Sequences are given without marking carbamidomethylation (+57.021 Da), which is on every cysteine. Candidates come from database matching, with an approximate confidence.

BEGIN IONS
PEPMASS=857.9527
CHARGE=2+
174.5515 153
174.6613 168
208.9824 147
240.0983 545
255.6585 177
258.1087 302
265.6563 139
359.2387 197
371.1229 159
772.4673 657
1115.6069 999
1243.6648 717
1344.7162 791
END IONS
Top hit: EQLTQDDITAQLLAR 90%
Elemental formula: C72H123N21O27
Explained intensity: 82%
Measured neutral mass: 1713.891 Da
Ion assignments: y3+ = 359.2387, y7+ = 772.4673, y10+ = 1115.6069, y11+ = 1243.6648, y12+ = 1344.7162, b2+ = 258.1087, b2-H2O+ = 240.0983

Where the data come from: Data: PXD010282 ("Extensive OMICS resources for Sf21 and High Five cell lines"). The study covers Spodoptera frugiperda and Trichoplusia ni. Experimental condition: strain: High Five; material: cells; extract: tryptic peptides, high pH reversed-phase prefractionated; method: MaxQuant Andromeda peak list, HCD FTMS. Proteins were cut into peptides with trypsin. Processing: isotope clusters collapsed and converted to charge 1; other peaks left as measured.